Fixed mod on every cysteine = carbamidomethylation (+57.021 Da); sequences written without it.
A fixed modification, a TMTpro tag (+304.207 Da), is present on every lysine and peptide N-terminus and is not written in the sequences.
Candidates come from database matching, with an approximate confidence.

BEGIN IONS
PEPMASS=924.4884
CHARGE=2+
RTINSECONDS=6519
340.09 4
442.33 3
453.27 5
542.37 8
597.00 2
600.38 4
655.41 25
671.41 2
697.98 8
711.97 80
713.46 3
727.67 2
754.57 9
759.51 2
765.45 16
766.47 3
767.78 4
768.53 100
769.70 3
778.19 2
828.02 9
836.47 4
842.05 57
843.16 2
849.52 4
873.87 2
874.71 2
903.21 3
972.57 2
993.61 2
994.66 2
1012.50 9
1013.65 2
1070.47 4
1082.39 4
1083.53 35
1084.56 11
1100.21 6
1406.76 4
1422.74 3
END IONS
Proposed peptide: HPYFYAPELLFF
Confidence: near certain
Formula: C89[13C]7H127N15[15N]2O20; Precursor mass error: +0.2 ppm; Matched intensity: 79%; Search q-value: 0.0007; From protein: Albumin (ALB, P02768); Protein positions: 170-181; Neutral mass: 1846.962 Da; Specificity: one end was not made by the enzyme; Order taken from the database: P2-F4, P7-E8
Annotation:
m/z 442.33: b1
m/z 655.41: b8^2+
m/z 711.97: b9^2+
m/z 765.45: y6
m/z 766.47: y6 13C
m/z 768.53: b10^2+
m/z 836.47: y7
m/z 842.05: b11^2+
m/z 849.52: b4
m/z 1012.50: b5
m/z 1013.65: b5 13C
m/z 1083.53: b6
m/z 1084.56: b6 13C
m/z 1406.76: y11
m/z 1422.74: b9

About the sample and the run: Sample: Homo sapiens. Sample details: material: retina (macular punch inferior to fovea); mixed in multiplex: post-mortem interval 12 h and 18 h, 7 donors; fraction: high pH fraction 31% acetonitrile. Peptides were generated by digestion with trypsin. For these measurements the instrument was Orbitrap Eclipse and fragmentation was done by CID. The fragment scans are low resolution (about ±0.5 m/z).